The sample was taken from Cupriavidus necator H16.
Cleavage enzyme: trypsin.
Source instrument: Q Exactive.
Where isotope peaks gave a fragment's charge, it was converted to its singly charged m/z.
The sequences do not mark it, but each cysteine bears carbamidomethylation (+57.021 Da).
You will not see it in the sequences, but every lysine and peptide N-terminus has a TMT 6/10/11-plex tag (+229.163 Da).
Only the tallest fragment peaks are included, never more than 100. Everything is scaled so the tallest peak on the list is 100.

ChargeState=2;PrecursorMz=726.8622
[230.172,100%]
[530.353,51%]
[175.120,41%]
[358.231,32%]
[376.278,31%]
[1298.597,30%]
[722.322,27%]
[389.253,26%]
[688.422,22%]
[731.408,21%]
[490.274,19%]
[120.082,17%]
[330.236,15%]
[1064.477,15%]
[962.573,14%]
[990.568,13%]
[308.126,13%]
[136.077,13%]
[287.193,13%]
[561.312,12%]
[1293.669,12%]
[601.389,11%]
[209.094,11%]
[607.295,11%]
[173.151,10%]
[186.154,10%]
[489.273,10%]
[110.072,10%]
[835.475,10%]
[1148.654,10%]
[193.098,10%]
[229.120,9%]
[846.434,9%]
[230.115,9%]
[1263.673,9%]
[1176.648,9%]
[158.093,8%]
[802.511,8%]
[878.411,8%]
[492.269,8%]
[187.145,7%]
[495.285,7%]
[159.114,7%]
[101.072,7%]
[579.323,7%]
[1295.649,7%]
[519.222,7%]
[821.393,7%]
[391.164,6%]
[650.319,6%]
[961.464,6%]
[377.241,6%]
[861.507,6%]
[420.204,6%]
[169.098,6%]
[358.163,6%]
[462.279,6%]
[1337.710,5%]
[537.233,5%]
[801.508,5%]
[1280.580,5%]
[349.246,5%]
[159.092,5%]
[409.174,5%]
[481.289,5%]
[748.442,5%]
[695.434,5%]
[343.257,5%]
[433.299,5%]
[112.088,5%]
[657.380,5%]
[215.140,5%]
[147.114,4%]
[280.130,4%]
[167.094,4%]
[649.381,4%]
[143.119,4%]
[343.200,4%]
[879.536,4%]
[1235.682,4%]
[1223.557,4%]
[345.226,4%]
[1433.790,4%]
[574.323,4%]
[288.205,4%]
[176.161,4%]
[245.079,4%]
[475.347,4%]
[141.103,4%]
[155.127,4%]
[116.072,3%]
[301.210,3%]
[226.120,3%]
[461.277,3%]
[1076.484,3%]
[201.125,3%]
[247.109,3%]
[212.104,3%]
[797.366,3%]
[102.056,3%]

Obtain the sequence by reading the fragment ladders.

The precursor is at m/z 726.8622, its charge is 2+, and its neutral mass is 1451.710 Da.

Start at 19.018 (water plus a proton) and follow the y series from the C-terminus:
y1 175.120: +156.102 = R
y2 288.205: +113.085 = L/I
y3 389.253: +101.048 = T
y 731.408: +342.155 = an unresolved gap
y 846.434: +115.026 = D
y 961.464: +115.030 = D
y 1076.484: +115.020 = D
From the last y ion to the intact peptide (MH+): 376.23 = F with the terminal +229.16

The b-ion series, read from the N-terminus, with a start of 1.007 (one proton):
b1 377.241: +376.234 = F with the terminal +229.16
b2 492.269: +115.028 = D
b3 607.295: +115.026 = D
b4 722.322: +115.027 = D
b5 821.393: +99.071 = V
b6 878.411: +57.018 = G
b 1064.477: +186.066 = tentatively W, or A + D, or E + G, order unknown
(MH+ - H2O) less the final b ion: 370.23 = an unresolved gap

The steps fix FDDDVG<186.066>TLR, where a mass stands for residues that they leave open. Any L could be I.

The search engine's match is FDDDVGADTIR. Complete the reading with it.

186.066 Da is AD, whose residues add up to 186.064.
Total: 1451.710 Da calculated, 1451.710 Da from the precursor.

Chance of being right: 99%
Fragment annotation: {"112.088": "immonium R-NH3", "120.082": "immonium F", "158.093": "y1-NH3", "175.120": "y1", "230.172": "tag ion", "288.205": "y2", "349.246": "a1", "377.241": "b1", "389.253": "y3", "492.269": "b2", "607.295": "b3", "722.322": "b4", "731.408": "y7", "821.393": "b5", "846.434": "y8", "878.411": "b6", "961.464": "y9", "1064.477": "b8", "1076.484": "y10"}